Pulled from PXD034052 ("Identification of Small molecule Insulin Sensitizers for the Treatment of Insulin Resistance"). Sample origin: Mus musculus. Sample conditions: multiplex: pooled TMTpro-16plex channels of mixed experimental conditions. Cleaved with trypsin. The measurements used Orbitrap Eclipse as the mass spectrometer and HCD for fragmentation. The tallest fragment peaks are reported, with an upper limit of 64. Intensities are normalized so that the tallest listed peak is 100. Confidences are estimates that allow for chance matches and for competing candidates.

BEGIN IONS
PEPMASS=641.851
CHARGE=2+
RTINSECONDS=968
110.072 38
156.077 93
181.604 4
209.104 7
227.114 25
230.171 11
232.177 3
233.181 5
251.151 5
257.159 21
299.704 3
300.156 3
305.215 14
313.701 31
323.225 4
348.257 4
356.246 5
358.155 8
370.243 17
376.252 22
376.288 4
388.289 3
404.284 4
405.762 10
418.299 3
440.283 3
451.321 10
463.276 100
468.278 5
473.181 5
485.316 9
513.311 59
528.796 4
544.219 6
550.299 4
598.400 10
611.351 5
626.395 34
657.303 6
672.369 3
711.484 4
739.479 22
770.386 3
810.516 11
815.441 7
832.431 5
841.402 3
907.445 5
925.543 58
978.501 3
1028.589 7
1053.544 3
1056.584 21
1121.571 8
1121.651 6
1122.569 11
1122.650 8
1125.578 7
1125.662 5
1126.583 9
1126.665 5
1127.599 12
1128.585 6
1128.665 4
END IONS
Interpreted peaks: 156.08 [y1], 227.11 [y2], 358.16 [y3], 473.18 [y4], 544.22 [y5], 657.30 [y6], 770.39 [y7], 907.45 [y8], 376.25 [b1], 513.31 [b2], 626.40 [b3], 739.48 [b4], 370.24 [b4(2+)], 810.52 [b5], 405.76 [b5(2+)], 925.54 [b6], 463.28 [b6(2+)], 1056.58 [b7], 528.80 [b7(2+)], 209.10 [y2-18], 348.26 [a1], 485.32 [a2], 598.40 [a3], 711.48 [a4], 1028.59 [a7], 251.15 [internal HL], 300.16 [internal LAD], 110.07 [immonium H], 305.22 [cleaved tag]
Possible peptides:
1) [+304.2071]-AHLLADMAH | confident
Calculated mass: 1281.6824 Da | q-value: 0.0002 | Source protein: Serine hydroxymethyltransferase, mitochondrial (Shmt2, Q9CZN7) | Location: 246-254 | Species: Mus musculus | Cleavage: one end was not made by the enzyme | Order not shown by the fragments: none